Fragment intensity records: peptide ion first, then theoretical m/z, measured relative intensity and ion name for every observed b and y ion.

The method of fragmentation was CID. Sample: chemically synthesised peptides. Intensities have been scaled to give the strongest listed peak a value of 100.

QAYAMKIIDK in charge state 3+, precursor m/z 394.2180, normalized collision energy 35
BEGIN PEAKS
147.113,9 (y1+)
244.658,7 (y4++)
262.140,3 (y2+)
308.705,10 (y5++)
347.173,1 (b6++)
374.225,11 (y6++)
375.224,100 (y3+)
409.744,21 (y7++)
488.308,14 (y4+)
491.276,11 (y8++)
517.771,16 (b9++)
526.794,4 (y9++)
616.403,3 (y5+)
END PEAKS

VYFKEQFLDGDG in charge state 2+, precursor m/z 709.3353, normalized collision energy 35
BEGIN PEAKS
248.088,7 (y3+)
263.139,40 (b2+)
363.115,35 (y4+)
410.207,11 (b3+)
471.740,2 (b7++)
476.199,39 (y5+)
504.735,2 (y9++)
528.282,7 (b8++)
538.302,9 (b4+)
578.269,30 (y10++)
585.795,34 (b9++)
614.306,10 (b10++)
623.267,80 (y6+)
659.801,17 (y11++)
667.345,16 (b5+)
671.819,100 (b11++)
751.326,12 (y7+)
795.404,84 (b6+)
880.368,16 (y8+)
942.472,56 (b7+)
1008.463,27 (y9+)
1055.556,91 (b8+)
1155.532,87 (y10+)
1170.583,29 (b9+)
1227.604,7 (b10+)
1318.595,2 (y11+)
END PEAKS

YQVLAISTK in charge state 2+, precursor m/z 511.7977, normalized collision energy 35
BEGIN PEAKS
292.129,52 (b2+)
335.193,10 (y3+)
391.198,18 (b3+)
430.266,2 (y8++)
448.277,6 (y4+)
504.282,4 (b4+)
519.314,9 (y5+)
575.319,3 (b5+)
632.398,39 (y6+)
688.403,5 (b6+)
731.466,100 (y7+)
859.525,2 (y8+)
END PEAKS

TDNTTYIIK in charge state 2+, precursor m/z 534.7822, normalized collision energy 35
BEGIN PEAKS
217.082,10 (b2+)
260.197,22 (y2+)
268.676,6 (y4++)
331.125,29 (b3+)
369.723,2 (y6++)
373.281,18 (y3+)
426.745,3 (y7++)
432.173,10 (b4+)
484.258,17 (y8++)
637.392,65 (y5+)
696.284,4 (b6+)
738.440,100 (y6+)
809.368,8 (b7+)
852.483,38 (y7+)
922.452,15 (b8+)
967.509,25 (y8+)
END PEAKS

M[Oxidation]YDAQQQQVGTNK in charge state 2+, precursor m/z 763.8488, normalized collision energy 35
BEGIN PEAKS
261.156,10 (y2+)
311.106,22 (b2+)
362.203,15 (y3+)
419.225,100 (y4+)
426.133,29 (b3+)
497.170,24 (b4+)
515.767,2 (y9++)
518.293,56 (y5+)
551.286,2 (y10++)
608.799,5 (y11++)
625.229,29 (b5+)
646.352,39 (y6+)
690.331,2 (y12++)
753.287,21 (b6+)
774.410,36 (y7+)
881.346,26 (b7+)
902.469,61 (y8+)
1009.404,36 (b8+)
1030.528,48 (y9+)
1101.565,45 (y10+)
1108.473,98 (b9+)
1165.494,12 (b10+)
1216.592,48 (y11+)
1266.542,14 (b11+)
1379.655,3 (y12+)
1380.585,10 (b12+)
END PEAKS

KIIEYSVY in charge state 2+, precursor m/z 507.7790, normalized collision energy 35
BEGIN PEAKS
182.081,34 (y1+)
281.150,3 (y2+)
355.270,8 (b3+)
368.182,8 (y3+)
417.242,2 (b7++)
484.313,11 (b4+)
531.245,7 (y4+)
647.376,17 (b5+)
660.288,8 (y5+)
734.408,6 (b6+)
773.372,2 (y6+)
833.477,100 (b7+)
END PEAKS

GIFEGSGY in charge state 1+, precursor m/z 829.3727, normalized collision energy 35
BEGIN PEAKS
318.181,5 (b3+)
326.135,2 (y3+)
383.156,8 (y4+)
447.224,23 (b4+)
504.245,13 (b5+)
512.199,40 (y5+)
591.277,53 (b6+)
648.299,54 (b7+)
659.267,100 (y6+)
END PEAKS

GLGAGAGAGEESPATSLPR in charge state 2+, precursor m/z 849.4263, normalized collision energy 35
BEGIN PEAKS
272.172,18 (y2+)
299.171,2 (b4+)
356.193,3 (b5+)
385.256,14 (y3+)
427.230,8 (b6+)
472.288,24 (y4+)
484.251,4 (b7+)
555.289,9 (b8+)
572.286,5 (y11++)
573.336,20 (y5+)
607.804,3 (y12++)
612.310,3 (b9+)
636.315,4 (y13++)
644.373,5 (y6+)
671.833,6 (y14++)
700.344,20 (y15++)
735.863,24 (y16++)
741.353,94 (b10+)
764.374,36 (y17++)
820.916,6 (y18++)
828.457,65 (y8+)
870.395,16 (b11+)
957.500,70 (y9+)
1054.480,5 (b13+)
1086.543,22 (y10+)
1125.517,18 (b14+)
1143.564,100 (y11+)
1214.601,28 (y12+)
1226.565,11 (b15+)
1271.623,66 (y13+)
1313.597,7 (b16+)
1342.660,9 (y14+)
1399.681,12 (y15+)
1426.681,19 (b17+)
1523.734,1 (b18+)
END PEAKS

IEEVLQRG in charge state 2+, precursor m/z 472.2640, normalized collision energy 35
BEGIN PEAKS
232.140,12 (y2+)
243.134,59 (b2+)
360.199,34 (y3+)
372.177,31 (b3+)
415.722,5 (y7++)
434.748,47 (b7++)
572.352,27 (y5+)
584.329,14 (b5+)
701.394,100 (y6+)
712.388,5 (b6+)
830.437,7 (y7+)
END PEAKS

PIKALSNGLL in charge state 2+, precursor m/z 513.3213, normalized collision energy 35
BEGIN PEAKS
211.144,16 (b2+)
245.186,9 (y2+)
302.207,1 (y3+)
339.239,13 (b3+)
362.721,3 (b7++)
391.232,14 (b8++)
408.253,3 (y8++)
410.276,13 (b4+)
416.250,7 (y4+)
447.774,100 (b9++)
503.282,37 (y5+)
523.360,31 (b5+)
610.392,16 (b6+)
616.366,6 (y6+)
687.404,10 (y7+)
724.435,10 (b7+)
781.457,24 (b8+)
815.499,47 (y8+)
894.541,30 (b9+)
928.583,6 (y9+)
END PEAKS

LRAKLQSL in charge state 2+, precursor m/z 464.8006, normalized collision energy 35
BEGIN PEAKS
219.134,18 (y2+)
270.192,12 (b2+)
291.708,4 (b5++)
294.689,2 (y5++)
330.208,5 (y6++)
341.230,6 (b3+)
347.193,30 (y3+)
355.737,7 (b6++)
399.253,42 (b7++)
408.259,100 (y7++)
469.325,13 (b4+)
582.409,23 (b5+)
588.372,2 (y5+)
659.409,10 (y6+)
710.467,37 (b6+)
797.499,2 (b7+)
815.510,3 (y7+)
END PEAKS

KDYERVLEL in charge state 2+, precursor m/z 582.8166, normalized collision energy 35
BEGIN PEAKS
244.129,11 (b2+)
261.145,6 (y2+)
396.206,3 (b6++)
407.193,3 (b3+)
452.748,25 (b7++)
461.256,3 (y7++)
517.269,100 (b8++)
536.235,8 (b4+)
629.398,17 (y5+)
692.336,6 (b5+)
758.441,14 (y6+)
791.405,11 (b6+)
904.489,39 (b7+)
921.504,53 (y7+)
1033.531,6 (b8+)
1036.531,92 (y8+)
END PEAKS

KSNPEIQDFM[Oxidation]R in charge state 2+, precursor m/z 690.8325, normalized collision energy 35
BEGIN PEAKS
216.134,3 (b2+)
322.154,2 (y2+)
330.177,11 (b3+)
427.230,2 (b4+)
469.223,64 (y3+)
526.247,45 (y8++)
556.273,7 (b5+)
583.269,11 (y9++)
584.250,22 (y4+)
603.777,1 (b10++)
626.785,6 (y10++)
669.357,19 (b6+)
712.308,37 (y5+)
797.415,7 (b7+)
825.392,34 (y6+)
912.442,100 (b8+)
954.435,8 (y7+)
1051.488,96 (y8+)
1059.510,4 (b9+)
1165.531,22 (y9+)
1206.546,4 (b10+)
1252.563,55 (y10+)
END PEAKS

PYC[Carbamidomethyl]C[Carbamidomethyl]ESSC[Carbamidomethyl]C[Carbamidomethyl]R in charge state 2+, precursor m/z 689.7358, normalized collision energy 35
BEGIN PEAKS
261.123,18 (b2+)
335.150,6 (y2+)
421.154,26 (b3+)
479.662,1 (y7++)
495.180,19 (y3+)
559.678,34 (y8++)
581.185,10 (b4+)
582.212,30 (y4+)
641.209,19 (y9++)
669.244,57 (y5+)
710.227,11 (b5+)
797.259,10 (b6+)
798.287,35 (y6+)
884.291,2 (b7+)
958.318,68 (y7+)
1044.322,3 (b8+)
1118.348,100 (y8+)
1204.353,1 (b9+)
1281.411,11 (y9+)
END PEAKS